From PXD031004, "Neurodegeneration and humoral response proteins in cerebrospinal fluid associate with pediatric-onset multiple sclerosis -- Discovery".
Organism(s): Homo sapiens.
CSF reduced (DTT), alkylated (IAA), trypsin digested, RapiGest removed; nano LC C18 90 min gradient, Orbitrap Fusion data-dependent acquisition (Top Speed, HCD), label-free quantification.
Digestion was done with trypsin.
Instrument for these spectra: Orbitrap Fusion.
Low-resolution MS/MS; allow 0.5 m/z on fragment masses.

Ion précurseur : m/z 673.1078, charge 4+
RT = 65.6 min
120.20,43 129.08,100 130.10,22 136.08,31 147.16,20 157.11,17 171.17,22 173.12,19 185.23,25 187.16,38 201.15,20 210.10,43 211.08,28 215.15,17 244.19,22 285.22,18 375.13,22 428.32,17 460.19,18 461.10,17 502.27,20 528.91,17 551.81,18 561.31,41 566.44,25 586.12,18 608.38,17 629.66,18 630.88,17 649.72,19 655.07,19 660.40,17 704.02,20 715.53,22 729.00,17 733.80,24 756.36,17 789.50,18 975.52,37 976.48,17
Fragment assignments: 147.16 = y1 +K | 375.13 = y3 +LD | 561.31 = y5 +GE | 789.50 = y7 +DL | 975.52 = y9 +GE | 157.11 = b2 +GV | 285.22 = b3 +Q | 244.19 = y2-H2O | 129.08 = a2 or y1-H2O | 976.48 = y9 iso1
Interpretation: GVQIQAHPSQLVLTLEGEDLGELDK 0.90
Modifications: none
Formula: C117H193N31O41
Error: +1.9 ppm
From protein: Calsyntenin-1 (CLSTN1, O94985)
Protein positions: 576-600
Species: Homo sapiens
Precursor neutral mass: 2688.402 Da